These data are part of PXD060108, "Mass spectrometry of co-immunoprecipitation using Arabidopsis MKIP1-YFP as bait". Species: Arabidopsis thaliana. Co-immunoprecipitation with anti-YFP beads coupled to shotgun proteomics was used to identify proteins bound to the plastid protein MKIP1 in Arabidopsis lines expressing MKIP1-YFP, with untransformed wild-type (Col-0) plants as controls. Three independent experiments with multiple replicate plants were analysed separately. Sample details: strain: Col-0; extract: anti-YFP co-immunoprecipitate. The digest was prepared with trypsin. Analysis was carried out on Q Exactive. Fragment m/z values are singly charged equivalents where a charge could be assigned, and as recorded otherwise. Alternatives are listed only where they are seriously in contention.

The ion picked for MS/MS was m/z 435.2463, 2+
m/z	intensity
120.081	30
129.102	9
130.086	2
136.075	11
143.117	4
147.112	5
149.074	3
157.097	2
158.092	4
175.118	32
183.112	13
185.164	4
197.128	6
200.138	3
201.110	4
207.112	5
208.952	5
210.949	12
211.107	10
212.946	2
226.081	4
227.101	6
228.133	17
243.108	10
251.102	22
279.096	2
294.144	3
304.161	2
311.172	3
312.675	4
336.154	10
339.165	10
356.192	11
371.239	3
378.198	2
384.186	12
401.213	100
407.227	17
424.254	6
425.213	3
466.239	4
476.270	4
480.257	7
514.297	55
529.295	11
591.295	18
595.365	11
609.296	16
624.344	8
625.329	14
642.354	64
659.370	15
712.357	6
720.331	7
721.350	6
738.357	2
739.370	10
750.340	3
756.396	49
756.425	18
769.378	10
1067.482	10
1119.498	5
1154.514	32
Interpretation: LNQLPER - 0.99
Chemical formula: C37H64N12O12 | Calculated mass: 868.4767 Da | Precursor mass error: +1.6 ppm | Backbone bonds with an ion: 6 of 6 | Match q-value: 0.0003
Marked peaks:
m/z 158.092: y1-NH3
m/z 175.118: y1
m/z 200.138: a2
m/z 211.107: b2-NH3
m/z 227.101: internal PE
m/z 228.133: b2
m/z 243.108: internal NQ
m/z 304.161: y2
m/z 312.675: y5-H2O^2
m/z 339.165: b3-NH3
m/z 356.192: b3
m/z 384.186: y3-NH3
m/z 401.213: y3
m/z 514.297: y4
m/z 624.344: y5-H2O
m/z 625.329: y5-NH3
m/z 642.354: y5
m/z 739.370: y6-NH3
m/z 756.396: y6